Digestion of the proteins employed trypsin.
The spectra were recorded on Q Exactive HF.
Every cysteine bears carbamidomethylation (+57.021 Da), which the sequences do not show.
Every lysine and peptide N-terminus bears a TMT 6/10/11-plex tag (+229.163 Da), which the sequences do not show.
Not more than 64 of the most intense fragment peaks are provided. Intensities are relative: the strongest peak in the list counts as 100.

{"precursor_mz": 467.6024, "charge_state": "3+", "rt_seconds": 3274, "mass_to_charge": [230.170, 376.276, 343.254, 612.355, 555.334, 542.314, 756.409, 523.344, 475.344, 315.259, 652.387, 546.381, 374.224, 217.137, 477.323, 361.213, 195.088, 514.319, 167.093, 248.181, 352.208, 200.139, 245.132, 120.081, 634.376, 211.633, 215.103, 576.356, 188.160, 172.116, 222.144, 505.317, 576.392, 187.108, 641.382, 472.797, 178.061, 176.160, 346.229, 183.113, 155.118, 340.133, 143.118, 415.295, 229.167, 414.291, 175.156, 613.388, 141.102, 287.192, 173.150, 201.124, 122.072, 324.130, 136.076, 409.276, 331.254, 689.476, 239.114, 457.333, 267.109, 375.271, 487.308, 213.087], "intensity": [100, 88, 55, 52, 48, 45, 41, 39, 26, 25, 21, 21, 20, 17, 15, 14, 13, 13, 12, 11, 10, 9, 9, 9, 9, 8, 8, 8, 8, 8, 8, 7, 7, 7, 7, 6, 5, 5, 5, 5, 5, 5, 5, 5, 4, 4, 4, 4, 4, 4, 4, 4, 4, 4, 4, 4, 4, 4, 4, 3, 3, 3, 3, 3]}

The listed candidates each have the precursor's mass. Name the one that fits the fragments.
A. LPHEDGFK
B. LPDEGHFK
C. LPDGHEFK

Option C. b and y ions with a match: 3 for A, 4 for B and 6 for C.

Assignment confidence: secure
Marked peaks: imm F (120.081); cleaved tag (230.170); a1 (315.259); internal GHE (324.130); b1 (343.254); y1 (376.276); y2 (523.344); b3 (555.334); b4 (612.355); y3-H2O (634.376); y3 (652.387)
Probably co-isolated: GSPAVDVAVK (3+, m/z 467.62): b2 (374.224); y2 (475.344); b4 (542.314); y3 (546.381); b5 (641.382); b6 (756.409)